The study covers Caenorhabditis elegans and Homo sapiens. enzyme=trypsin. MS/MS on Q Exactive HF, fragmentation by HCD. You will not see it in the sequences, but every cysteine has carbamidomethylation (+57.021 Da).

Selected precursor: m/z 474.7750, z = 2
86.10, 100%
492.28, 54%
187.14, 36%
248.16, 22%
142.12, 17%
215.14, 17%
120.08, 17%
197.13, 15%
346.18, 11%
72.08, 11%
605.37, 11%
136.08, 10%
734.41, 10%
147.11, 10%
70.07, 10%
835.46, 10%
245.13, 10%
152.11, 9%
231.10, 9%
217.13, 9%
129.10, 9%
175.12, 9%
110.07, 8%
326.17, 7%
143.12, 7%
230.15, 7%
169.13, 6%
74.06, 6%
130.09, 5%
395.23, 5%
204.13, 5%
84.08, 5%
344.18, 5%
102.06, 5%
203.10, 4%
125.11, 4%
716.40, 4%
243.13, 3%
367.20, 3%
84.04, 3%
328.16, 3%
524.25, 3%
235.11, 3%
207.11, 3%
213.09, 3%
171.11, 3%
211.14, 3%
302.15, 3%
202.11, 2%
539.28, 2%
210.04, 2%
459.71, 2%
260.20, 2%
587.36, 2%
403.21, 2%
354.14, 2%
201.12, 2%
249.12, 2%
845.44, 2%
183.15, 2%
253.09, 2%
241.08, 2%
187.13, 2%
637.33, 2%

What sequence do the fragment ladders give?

Neutral mass 947.535 Da (precursor m/z 474.7750, 2+).

The y ions, taken from the C-terminus, build up from water plus a proton (19.018):
y1 147.11: +128.09 = K
y2 248.16: +101.05 = T
y3 395.23: +147.07 = F
y4 492.28: +97.05 = P
y5 605.37: +113.09 = L/I
y6 734.41: +129.04 = E
y7 835.46: +101.05 = T
Remainder from the last y ion to MH+: 113.08 = L/I

Beginning at a proton (1.007), read the b ions from the N-terminus:
b2 215.14: +214.13 = a gap (could be L/I + T, in either order)
b3 344.18: +129.04 = E

The matched peptide reads LTELPFTK and has a calculated mass of 947.533 Da. The masses do not tell L from I, so that choice is not read from the ladders.

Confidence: very strong, 99%
Identified fragments: imm. L/I 86.10 | y_4 492.28 | a_2 187.14 | y_2 248.16 | b_2 215.14 | imm. F 120.08 | b_2-H2O 197.13 | internal-PFT 346.18 | y_5 605.37 | y_6 734.41 | y_1 147.11 | imm. P 70.07 | y_7 835.46 | internal-PF 245.13 | internal-TE 231.10 | internal-PF-CO 217.13 | y_1-H2O 129.10 | b_3-H2O 326.17 | y_2-H2O 230.15 | imm. T 74.06 | y_1-NH3 130.09 | y_3 395.23 | imm. K-NH3 84.08 | b_3 344.18 | imm. E 102.06 | internal-TE-CO 203.10 | y_6-H2O 716.40 | internal-EL 243.13 | imm. E-H2O 84.04 | internal-PFT-H2O 328.16 | internal-TE-H2O 213.09 | internal-LP 211.14 | y_5-H2O 587.36 | internal-FT 249.12 | internal-LP-CO 183.15